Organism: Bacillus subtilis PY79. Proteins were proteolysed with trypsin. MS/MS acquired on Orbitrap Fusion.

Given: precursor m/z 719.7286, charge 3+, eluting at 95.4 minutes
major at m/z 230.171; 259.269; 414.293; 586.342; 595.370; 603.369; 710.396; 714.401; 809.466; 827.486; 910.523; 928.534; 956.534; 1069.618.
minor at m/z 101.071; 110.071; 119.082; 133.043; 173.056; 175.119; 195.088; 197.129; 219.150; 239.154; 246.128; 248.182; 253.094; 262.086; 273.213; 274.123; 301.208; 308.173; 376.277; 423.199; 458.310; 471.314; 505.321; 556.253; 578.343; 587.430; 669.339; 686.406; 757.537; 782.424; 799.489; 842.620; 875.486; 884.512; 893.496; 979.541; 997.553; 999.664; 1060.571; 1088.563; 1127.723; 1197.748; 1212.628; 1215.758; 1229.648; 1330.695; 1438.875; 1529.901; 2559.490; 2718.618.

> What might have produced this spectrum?
(tmt)-AIGDQLTC(cam)IFVDHGLLR (confident)

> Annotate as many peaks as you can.
101.071 = imm(Q), 110.071 = imm(H), 133.043 = imm(C(cam)), 173.056 = int. GD, 175.119 = y1, 195.088 = int. HG, 230.171 = intact tag, 246.128 = int. C(cam)I-CO, 253.094 = int. DH, 262.086 = int. TC(cam), 273.213 = a1, 274.123 = int. C(cam)I, 301.208 = b1, 308.173 = int. HGL, 414.293 = b2, 423.199 = int. DHGL, 458.310 = y4, 471.314 = b3, 578.343 = y5-NH3, 586.342 = b4, 595.370 = y5, 686.406 = a5, 710.396 = y6, 714.401 = b5, 799.489 = a6, 809.466 = y7, 827.486 = b6, 910.523 = b7-H2O, 928.534 = b7, 956.534 = y8, 1060.571 = a8, 1069.618 = y9, 1088.563 = b8, 1212.628 = y10-NH3, 1229.648 = y10, 1330.695 = y11
Apparently also in the isolation window: (tmt)-K(tmt)IGIEQSLSDVEAALK(tmt)EK(tmt) [z=4] - 376.277 = y1, 505.321 = y2, 757.537 = b3, 999.664 = b5, 1127.723 = b6, 1529.901 = b10